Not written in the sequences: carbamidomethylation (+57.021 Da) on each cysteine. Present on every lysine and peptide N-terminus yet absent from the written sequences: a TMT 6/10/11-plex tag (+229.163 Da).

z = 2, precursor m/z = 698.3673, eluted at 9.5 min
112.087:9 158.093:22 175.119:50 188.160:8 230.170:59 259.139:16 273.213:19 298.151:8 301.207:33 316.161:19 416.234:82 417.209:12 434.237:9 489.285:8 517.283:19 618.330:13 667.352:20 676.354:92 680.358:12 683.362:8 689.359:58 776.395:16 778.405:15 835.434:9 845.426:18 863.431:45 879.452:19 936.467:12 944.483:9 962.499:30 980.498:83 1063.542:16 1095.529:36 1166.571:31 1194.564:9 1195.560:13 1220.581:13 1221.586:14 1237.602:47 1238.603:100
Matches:
- ADTTTGSVTGTR (confident)
PTMs: only the fixed ones
Precursor mass error: -0.3 ppm
Order taken from the database: T5-G6, G10-T11
Peak assignments:
y10: 980.50
b2: 416.23
whole tag: 230.17
prec-H2O(2+): 689.36
y1: 175.12
b7: 863.43
y11: 1095.53
b1: 301.21
b8: 962.50
y1-NH3: 158.09
y3-NH3: 316.16
y9: 879.45
a1: 273.21
b3: 517.28
b7-H2O: 845.43
b6: 776.40
b9: 1063.54
y2-NH3: 259.14
y8: 778.41
b4: 618.33
y4-NH3: 417.21
imm. R-NH3: 112.09
a7: 835.43
b8-H2O: 944.48
y4: 434.24
a3: 489.29

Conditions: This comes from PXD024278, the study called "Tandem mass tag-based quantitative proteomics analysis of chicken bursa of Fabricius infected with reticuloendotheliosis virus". Taxonomy: Gallus gallus. Protease used: trypsin. For these measurements the instrument was Q Exactive Plus and fragmentation was done by HCD.